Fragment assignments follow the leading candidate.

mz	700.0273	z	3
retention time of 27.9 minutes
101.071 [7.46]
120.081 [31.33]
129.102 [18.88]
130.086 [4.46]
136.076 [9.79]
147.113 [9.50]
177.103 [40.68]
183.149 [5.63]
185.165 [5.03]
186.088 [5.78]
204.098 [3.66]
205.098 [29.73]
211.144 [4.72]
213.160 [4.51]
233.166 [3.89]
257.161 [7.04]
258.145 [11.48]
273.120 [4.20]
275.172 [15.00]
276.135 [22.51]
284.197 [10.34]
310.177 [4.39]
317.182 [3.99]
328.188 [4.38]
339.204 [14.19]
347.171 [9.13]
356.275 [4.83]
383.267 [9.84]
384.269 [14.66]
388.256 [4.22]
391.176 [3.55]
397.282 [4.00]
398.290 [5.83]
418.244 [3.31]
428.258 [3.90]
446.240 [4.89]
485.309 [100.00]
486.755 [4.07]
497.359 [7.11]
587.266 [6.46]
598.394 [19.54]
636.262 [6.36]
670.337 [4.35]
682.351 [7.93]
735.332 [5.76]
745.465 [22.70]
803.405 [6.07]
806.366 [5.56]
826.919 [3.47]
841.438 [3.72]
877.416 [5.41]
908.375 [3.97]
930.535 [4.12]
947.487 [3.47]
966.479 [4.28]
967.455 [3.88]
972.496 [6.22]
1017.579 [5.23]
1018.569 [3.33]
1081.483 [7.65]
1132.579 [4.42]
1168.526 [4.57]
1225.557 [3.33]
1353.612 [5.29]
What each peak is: 101.071 is imm(Q); 120.081 is imm(F); 129.102 is y1-H2O+; 130.086 is y1-NH3+; 136.076 is imm(Y); 147.113 is y1+; 177.103 is a2+; 183.149 is internal-IP-CO; 186.088 is internal-GQ; 205.098 is b2+; 211.144 is internal-IP; 257.161 is y2-H2O+; 258.145 is y2-NH3+; 273.120 is internal-SGQ; 275.172 is y2+; 276.135 is b3+; 339.204 is internal-PIQ; 347.171 is b4+; 388.256 is y3+; 418.244 is a5+; 446.240 is b5+; 485.309 is y4+; 598.394 is y5+; 745.465 is y6+; 803.405 is b8+; 826.919 is y14++; 930.535 is y8+; 947.487 is y17++; 966.479 is b9+; 1017.579 is y9+; 1168.526 is b11+; 1225.557 is b12+; 1353.612 is b13+
Potential peptides:
#1 GFAAVKDNYDSGQFIPIQK	99%
Calculated mass: 2097.0531 Da
Mass error: +3.3 ppm
Backbone bonds with an ion: 15 of 18
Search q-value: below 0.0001
Organism: Methanococcus maripaludis
Measured neutral mass: 2097.060 Da

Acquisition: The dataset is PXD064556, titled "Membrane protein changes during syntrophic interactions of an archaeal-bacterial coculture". Species listed for the study: Nitratidesulfovibrio vulgaris str. Hildenborough and Methanococcus maripaludis S2. Experimental condition: treatment: monoculture; material: whole cells; medium: CCMA medium, anaerobic, 37 °C; time: stationary phase. Protein digestion was performed with trypsin. Precursors were fragmented using HCD; instrument: Orbitrap Exploris 480.